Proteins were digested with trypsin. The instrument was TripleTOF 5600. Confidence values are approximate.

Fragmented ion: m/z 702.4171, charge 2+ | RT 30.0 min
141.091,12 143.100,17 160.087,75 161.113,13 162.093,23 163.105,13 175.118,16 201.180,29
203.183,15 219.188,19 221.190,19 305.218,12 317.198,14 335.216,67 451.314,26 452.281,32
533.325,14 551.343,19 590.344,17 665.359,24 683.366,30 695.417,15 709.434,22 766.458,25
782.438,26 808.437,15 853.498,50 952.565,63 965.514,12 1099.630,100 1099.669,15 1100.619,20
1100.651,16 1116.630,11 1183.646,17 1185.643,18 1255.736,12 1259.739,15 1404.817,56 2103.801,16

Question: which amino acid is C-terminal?
Arginine (R).

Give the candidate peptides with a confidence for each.
[iTRAQ8plex]-FVSGPPQVIR
Chance of being right: 99%

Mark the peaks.
y1 175.118
b1 452.281
b2 551.343
y6 709.434
y7 766.458
y8 853.498
y9 952.565
b8-17 1099.630
b8 1116.630

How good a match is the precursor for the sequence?
The calculated m/z is 702.4192, so the error is -3.1 ppm.

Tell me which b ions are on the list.
b1, b2 and b8.

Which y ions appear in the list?
y1, y6, y7, y8 and y9.